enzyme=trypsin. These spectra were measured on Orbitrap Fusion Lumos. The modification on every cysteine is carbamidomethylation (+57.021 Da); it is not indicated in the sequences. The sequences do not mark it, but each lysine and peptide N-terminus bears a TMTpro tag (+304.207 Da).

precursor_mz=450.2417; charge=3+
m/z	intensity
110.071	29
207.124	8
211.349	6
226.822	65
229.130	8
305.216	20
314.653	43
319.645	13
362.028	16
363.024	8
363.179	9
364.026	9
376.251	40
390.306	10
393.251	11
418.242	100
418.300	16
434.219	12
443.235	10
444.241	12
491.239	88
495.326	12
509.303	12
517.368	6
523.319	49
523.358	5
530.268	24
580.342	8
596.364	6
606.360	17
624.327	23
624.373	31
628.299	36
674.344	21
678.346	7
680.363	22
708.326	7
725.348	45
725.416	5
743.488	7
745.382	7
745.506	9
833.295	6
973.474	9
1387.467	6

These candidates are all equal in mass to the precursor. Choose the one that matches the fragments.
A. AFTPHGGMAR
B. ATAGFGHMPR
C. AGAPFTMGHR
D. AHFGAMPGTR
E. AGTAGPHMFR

Answer: A

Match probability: 99%
Fragment assignments: [(110.071, "Imm-H"), (229.130, "y2-NH3"), (305.216, "intact tag"), (314.653, "y6++"), (363.179, "y7++"), (376.251, "b1"), (434.219, "y4"), (444.241, "precursor-H2O+++"), (491.239, "y5"), (495.326, "a2"), (523.319, "b2"), (606.360, "b3-H2O"), (624.373, "b3"), (628.299, "y6"), (708.326, "y7-NH3"), (725.348, "y7"), (973.474, "y9")]